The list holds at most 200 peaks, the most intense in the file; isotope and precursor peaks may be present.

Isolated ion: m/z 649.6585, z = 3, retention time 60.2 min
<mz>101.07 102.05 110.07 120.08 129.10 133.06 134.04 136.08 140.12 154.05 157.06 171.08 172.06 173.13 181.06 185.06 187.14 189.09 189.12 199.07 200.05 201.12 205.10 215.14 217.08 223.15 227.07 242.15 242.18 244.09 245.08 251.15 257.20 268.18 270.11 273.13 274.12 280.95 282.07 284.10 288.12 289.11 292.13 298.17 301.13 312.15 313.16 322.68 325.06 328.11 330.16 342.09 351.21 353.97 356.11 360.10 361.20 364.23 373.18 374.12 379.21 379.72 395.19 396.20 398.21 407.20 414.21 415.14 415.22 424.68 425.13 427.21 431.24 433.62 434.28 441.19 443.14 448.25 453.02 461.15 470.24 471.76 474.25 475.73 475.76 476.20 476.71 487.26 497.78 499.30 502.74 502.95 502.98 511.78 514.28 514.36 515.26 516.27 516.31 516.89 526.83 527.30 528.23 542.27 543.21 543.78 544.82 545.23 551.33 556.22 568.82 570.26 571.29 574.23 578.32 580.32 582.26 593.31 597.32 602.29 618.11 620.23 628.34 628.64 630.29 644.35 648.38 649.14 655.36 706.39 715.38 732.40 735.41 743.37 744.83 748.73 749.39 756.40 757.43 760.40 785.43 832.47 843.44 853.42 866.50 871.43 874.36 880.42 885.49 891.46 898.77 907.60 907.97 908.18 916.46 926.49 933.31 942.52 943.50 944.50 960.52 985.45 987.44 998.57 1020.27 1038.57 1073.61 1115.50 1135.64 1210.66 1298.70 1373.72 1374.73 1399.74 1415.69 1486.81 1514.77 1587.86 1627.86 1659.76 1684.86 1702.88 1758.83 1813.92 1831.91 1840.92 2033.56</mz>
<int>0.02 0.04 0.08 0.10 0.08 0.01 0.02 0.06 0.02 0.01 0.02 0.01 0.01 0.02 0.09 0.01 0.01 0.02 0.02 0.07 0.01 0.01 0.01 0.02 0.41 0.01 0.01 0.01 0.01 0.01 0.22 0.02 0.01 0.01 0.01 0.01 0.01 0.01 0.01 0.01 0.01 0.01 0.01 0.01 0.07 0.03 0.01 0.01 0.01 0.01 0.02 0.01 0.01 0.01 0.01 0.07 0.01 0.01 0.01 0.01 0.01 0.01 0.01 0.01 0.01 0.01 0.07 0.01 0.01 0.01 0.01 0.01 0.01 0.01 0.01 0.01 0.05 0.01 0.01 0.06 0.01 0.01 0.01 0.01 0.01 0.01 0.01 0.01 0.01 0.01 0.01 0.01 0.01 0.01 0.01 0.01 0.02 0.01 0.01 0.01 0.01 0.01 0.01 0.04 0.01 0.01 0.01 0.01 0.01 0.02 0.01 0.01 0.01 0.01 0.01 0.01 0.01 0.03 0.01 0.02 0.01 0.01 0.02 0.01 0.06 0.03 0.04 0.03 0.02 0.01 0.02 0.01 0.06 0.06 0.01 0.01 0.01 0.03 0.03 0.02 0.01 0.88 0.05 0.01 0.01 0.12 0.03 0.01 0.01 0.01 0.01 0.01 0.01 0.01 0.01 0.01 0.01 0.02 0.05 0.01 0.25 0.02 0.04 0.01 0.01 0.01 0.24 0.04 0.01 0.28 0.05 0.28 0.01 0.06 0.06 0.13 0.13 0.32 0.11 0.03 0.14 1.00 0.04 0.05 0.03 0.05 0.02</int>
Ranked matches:
1. DEDTIYHLQPSGRFVIG (0.99)
Modifications: none
Molecular formula: C87H131N23O28
Calculated mass: 1945.9534 Da
Bond coverage: 12 of 16
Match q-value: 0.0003
Residues the ladder does not order: S11-F14, I16-G17
Peaks accounted for: 189.12 -> y(2), 735.41 -> y(7), 832.47 -> y(8), 960.52 -> y(9), 1073.61 -> y(10), 1210.66 -> y(11), 1373.72 -> y(12), 1486.81 -> y(13), 1587.86 -> y(14), 1702.88 -> y(15), 1831.91 -> y(16), 916.46 -> y(16)++, 245.08 -> b(2), 360.10 -> b(3), 461.15 -> b(4), 574.23 -> b(5), 874.36 -> b(7), 987.44 -> b(8), 1115.50 -> b(9), 1659.76 -> b(14), 1758.83 -> b(15), 943.50 -> y(9)-NH3, 471.76 -> y(9)-H2O++, 597.32 -> y(11)-NH3++, 785.43 -> y(14)-H2O++, 1684.86 -> y(15)-H2O, 843.44 -> y(15)-NH3++, 1813.92 -> y(16)-H2O, 227.07 -> b(2)-H2O, 342.09 -> b(3)-H2O, 443.14 -> b(4)-H2O, 556.22 -> b(5)-H2O, 217.08 -> a(2), 187.14 -> internal TI-CO, 215.14 -> internal TI, 223.15 -> internal HL-CO, 242.15 -> internal LQ, 251.15 -> internal HL, 273.13 -> internal YH-CO, 301.13 -> internal YH, 312.15 -> internal DTI-H2O, 330.16 -> internal DTI, 361.20 -> internal GRF, 379.21 -> internal HLQ, 398.21 -> internal PSGR, 414.21 -> internal IYH, 515.26 -> internal TIYH, 527.30 -> internal IYHL, 542.27 -> internal YHLQ, 644.35 -> internal PSGRFV, 101.07 -> Q immonium, 102.05 -> E immonium, 110.07 -> H immonium, 120.08 -> F immonium, 136.08 -> Y immonium, 313.16 -> internal DTI-H2O iso1, 415.22 -> internal IYH iso1, 944.50 -> y(9)-NH3 iso1, 1374.73 -> y(12) iso1

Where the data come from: The sample under study is from Bos taurus. Digestion enzyme: none used.